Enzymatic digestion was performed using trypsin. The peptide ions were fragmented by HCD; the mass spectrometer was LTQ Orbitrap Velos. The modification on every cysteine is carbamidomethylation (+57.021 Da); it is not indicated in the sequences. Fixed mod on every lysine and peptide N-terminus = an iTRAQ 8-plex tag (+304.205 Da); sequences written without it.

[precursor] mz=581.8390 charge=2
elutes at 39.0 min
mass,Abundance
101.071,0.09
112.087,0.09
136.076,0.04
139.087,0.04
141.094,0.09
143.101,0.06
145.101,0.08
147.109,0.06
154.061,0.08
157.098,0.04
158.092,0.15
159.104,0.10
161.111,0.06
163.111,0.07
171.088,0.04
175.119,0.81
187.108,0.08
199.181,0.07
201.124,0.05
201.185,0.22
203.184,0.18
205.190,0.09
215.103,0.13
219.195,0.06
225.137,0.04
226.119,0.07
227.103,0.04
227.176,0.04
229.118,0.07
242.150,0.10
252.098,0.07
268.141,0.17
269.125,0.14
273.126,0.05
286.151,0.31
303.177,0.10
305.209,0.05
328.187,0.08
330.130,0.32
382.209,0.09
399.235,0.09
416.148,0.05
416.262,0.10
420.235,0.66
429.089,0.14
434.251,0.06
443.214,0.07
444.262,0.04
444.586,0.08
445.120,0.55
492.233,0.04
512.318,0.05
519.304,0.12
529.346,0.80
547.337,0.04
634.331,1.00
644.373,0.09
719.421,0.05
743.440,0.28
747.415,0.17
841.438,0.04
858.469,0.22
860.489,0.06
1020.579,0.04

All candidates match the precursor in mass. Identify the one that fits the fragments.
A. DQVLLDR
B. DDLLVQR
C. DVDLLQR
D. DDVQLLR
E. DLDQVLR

DVDLLQR, listed as C.

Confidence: 0.99
What each peak is:
mz,ion
101.071,imm. Q
112.087,imm. R-17
158.092,y1-17
175.119,y1
187.108,int VD-28
199.181,int LL-28
201.124,int DL-28
215.103,int VD
227.176,int LL
229.118,int DL
242.150,int LQ
286.151,y2-17
303.177,y2
305.209,whole tag
328.187,int VDL
399.235,y3-17
416.262,y3
420.235,b1
512.318,y4-17
519.304,b2
529.346,y4
634.331,b3
644.373,y5
719.421,a4
743.440,y6
747.415,b4
860.489,b5